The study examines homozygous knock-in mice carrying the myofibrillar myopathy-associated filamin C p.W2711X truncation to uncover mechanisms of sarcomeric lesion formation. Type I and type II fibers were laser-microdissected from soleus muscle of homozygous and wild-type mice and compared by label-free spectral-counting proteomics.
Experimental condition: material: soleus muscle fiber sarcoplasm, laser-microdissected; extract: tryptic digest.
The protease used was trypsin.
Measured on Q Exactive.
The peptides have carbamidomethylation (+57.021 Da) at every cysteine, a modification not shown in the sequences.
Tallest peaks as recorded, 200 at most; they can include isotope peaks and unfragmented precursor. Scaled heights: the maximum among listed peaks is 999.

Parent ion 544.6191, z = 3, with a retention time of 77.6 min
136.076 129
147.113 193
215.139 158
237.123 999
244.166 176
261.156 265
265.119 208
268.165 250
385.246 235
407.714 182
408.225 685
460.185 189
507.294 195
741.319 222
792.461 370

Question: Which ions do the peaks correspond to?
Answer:
  147.11 y1 +K
  261.16 y2 +N
  408.23 y3 +F
  507.29 y4 +V
  792.46 y7 +ATL
  265.12 b2 +TY
  741.32 b6
  237.12 a2
  215.14 internal-TL
  385.25 internal-VATL
  136.08 imm Y

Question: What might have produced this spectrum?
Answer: {"TYFTNNVATLVFNK": 0.99}